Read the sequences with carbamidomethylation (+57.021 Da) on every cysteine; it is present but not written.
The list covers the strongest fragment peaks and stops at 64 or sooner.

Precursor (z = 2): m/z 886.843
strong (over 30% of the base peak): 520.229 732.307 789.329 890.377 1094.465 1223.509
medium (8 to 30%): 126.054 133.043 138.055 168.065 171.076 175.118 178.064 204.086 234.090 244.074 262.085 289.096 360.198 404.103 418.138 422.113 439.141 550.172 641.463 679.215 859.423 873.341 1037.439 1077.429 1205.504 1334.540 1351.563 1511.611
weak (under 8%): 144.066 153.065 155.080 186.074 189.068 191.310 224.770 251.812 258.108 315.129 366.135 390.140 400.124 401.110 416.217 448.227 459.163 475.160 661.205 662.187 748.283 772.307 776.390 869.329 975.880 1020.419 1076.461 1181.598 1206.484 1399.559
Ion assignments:
175.118	y_1 +R
360.198	y_3 +GQ
520.229	y_4 +C
732.307	y_6 +PD
789.329	y_7 +G
890.377	y_8 +T
1037.439	y_9 +F
1094.465	y_10 +G
1223.509	y_11 +E
1351.563	y_12 +Q
1511.611	y_13 +C
262.085	b_2 +CT
422.113	b_3 +C
550.172	b_4 +Q
679.215	b_5 +E
772.307	y_7-NH3
873.341	y_8-NH3
1020.419	y_9-NH3
1076.461	y_10-H2O
1077.429	y_10-NH3
1205.504	y_11-H2O
1206.484	y_11-NH3
1334.540	y_12-NH3
244.074	b_2-H2O
404.103	b_3-H2O
661.205	b_5-H2O
662.187	b_5-NH3
133.043	a_1
234.090	a_2
155.080	internal GP
258.108	internal QE
289.096	internal CQ
315.129	internal QEG
390.140	internal TCQ
400.124	internal CQE-H2O
418.138	internal CQE
475.160	internal CQEG
Interpretation: CTCQEGFTGPDCGQR
Assignment confidence: 99%
Formula: C68H105N23O27S3
Matched intensity: 79%
Species: Canis lupus

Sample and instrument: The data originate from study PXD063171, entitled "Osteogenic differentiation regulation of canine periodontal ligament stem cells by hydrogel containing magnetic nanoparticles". Source species: Canis lupus lupus. The study tests whether an injectable silk fibroin hydrogel containing magnetic nanohydroxyapatite and/or osteogenic growth peptide promotes osteogenic differentiation of canine periodontal ligament stem cells. Proteomics of cells cultured with the different hydrogel formulations was used to identify the signalling pathways involved. Sample details: material: periodontal ligament stem cells. The digesting enzyme was trypsin. Spectrometer: Q Exactive.